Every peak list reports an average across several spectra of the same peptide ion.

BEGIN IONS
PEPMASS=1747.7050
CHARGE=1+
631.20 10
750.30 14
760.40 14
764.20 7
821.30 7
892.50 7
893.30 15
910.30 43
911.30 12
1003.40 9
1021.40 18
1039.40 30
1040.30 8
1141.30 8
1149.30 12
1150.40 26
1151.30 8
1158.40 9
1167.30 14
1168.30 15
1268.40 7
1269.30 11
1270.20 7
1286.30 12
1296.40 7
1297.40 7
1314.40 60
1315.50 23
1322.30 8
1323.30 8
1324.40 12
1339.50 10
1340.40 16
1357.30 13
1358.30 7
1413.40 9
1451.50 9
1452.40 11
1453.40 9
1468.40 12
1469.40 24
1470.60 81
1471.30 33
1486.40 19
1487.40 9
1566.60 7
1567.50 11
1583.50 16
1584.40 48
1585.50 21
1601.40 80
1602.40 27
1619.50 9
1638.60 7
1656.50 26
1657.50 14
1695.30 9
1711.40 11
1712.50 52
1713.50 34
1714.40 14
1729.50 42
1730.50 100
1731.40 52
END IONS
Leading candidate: YNGVFQEC[Carbamidomethyl]C[Carbamidomethyl]QAEDK - firm
Molecular formula: C72H106N20O27S2
Monoisotopic mass: 1746.6978 Da
Explained intensity: 61%
Peak assignments: 750.30 = y_6, 910.30 = y_7, 911.30 = y_7+i, 1021.40 = y_8-H2O, 1039.40 = y_8, 1040.30 = y_8+i, 1149.30 = y_9-H2O, 1158.40 = b_9, 1167.30 = y_9, 1268.40 = b_10-H2O, 1286.30 = b_10, 1314.40 = y_10, 1315.50 = y_10+i, 1339.50 = b_11-H2O, 1357.30 = b_11, 1358.30 = b_11+i, 1413.40 = y_11, 1452.40 = y_12-H2O, 1453.40 = y_12-H2O+i, 1468.40 = b_12-H2O, 1470.60 = y_12, 1486.40 = b_12, 1487.40 = b_12+i, 1567.50 = y_13-NH3, 1583.50 = b_13-H2O, 1584.40 = y_13, 1585.50 = y_13+i, 1601.40 = b_13, 1602.40 = b_13+i, 1729.50 = precursor-H2O, 1730.50 = precursor-NH3

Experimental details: Source organism: Bos taurus. The technique used to fragment the peptides was CID. Fragment tolerance: 0.5 m/z.